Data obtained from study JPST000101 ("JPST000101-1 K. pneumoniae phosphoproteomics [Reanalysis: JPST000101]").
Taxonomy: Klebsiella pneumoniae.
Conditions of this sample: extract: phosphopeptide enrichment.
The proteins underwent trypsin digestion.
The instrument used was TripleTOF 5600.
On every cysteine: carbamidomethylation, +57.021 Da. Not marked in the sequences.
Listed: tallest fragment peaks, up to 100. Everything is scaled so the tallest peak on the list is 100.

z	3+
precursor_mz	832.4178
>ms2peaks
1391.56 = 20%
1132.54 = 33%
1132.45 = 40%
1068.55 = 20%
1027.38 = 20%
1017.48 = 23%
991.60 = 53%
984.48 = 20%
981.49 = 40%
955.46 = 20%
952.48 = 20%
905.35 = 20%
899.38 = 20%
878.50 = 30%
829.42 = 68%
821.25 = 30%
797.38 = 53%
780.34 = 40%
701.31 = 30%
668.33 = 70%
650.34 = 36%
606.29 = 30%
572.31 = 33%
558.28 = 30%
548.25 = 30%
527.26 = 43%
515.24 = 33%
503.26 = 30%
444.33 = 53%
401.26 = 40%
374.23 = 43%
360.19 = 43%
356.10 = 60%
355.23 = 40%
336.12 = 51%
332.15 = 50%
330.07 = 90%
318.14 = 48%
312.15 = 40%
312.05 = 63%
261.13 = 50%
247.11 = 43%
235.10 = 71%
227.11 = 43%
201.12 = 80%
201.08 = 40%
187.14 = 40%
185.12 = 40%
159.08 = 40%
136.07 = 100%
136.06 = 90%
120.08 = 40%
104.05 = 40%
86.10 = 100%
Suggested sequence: M[+15.9949]VHNGIEYGDMQLIAEAYALLK
Conf.: good, 85%
Other possibilities: MVHNGIEYGDM[+15.9949]QLIAEAYALLK - speculative, 5%
These differ only in where the modification sits.
Modifications: oxidation on M1; Molecular formula: C111H175N27O34S2; Calculated monoisotopic mass: 2494.2236 Da; Error: +3.2 ppm; Bond coverage: 7 of 21; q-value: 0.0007; Neutral mass: 2494.232 Da; Residues the ladder does not order: M1-V2, H3-I6, E7-D10, M11-Q12, A15-Y18, A19-K22
Annotated peaks under the best match: 444.33 y4, 878.50 y8, 991.60 y9 +I, 247.11 b2 +M[+15.9949]V, 668.33 b6, 1132.45 b10, 1391.56 b12 +MQ, 780.34 b7-NH3, 1017.48 b18-H2O^2+, 355.23 internal-QLI, 86.10 imm(L/I), 104.05 imm(M)